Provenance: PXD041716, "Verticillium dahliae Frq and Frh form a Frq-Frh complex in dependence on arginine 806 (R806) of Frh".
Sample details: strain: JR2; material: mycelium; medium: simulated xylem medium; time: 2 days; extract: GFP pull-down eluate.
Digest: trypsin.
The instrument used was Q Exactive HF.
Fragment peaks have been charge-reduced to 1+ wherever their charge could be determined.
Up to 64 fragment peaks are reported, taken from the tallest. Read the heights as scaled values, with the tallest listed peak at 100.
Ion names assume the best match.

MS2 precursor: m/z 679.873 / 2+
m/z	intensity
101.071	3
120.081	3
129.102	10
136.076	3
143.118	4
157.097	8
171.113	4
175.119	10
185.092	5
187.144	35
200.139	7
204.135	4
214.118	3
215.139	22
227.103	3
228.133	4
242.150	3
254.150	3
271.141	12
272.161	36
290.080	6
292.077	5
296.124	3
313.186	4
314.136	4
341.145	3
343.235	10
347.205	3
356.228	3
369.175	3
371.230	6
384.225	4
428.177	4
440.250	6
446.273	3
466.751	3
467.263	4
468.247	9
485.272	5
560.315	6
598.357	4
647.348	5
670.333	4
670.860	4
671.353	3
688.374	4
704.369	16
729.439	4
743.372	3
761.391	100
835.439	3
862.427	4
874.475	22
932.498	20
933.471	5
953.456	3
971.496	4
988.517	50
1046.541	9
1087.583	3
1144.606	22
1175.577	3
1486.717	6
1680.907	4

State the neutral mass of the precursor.
Multiplying (m/z − 1.00728) by 2 gives a neutral mass of 1357.731 Da.

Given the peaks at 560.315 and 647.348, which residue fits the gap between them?
It works out to 87.033, which fits serine (S) (residue mass 87.032).

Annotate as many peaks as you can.
175.119 -> y1; 560.315 -> y6; 647.348 -> y7; 704.369 -> y8; 761.391 -> y9; 874.475 -> y10; 988.517 -> y11; 1087.583 -> y12; 1144.606 -> y13; 215.139 -> b2; 272.161 -> b3; 371.230 -> b4; 485.272 -> b5; 598.357 -> b6; 971.496 -> y11-NH3; 254.150 -> b3-H2O; 467.263 -> b5-H2O; 468.247 -> b5-NH3; 187.144 -> a2; 343.235 -> a4; 129.102 -> GV-CO internal; 143.118 -> LG-CO internal; 157.097 -> GV internal; 171.113 -> LG internal; 200.139 -> NI-CO internal; 214.118 -> VN internal; 228.133 -> NI internal; 271.141 -> GVN internal; 384.225 -> LGVN internal

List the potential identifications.
TLGVNIGGSGASAVR
Posterior probability: 99%

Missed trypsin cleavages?
Zero.

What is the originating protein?
4-aminobutyrate aminotransferase (BJF96_g4527, A0AA44WIH1), residues 463 to 477 (not unique: other genes encoding it, 1).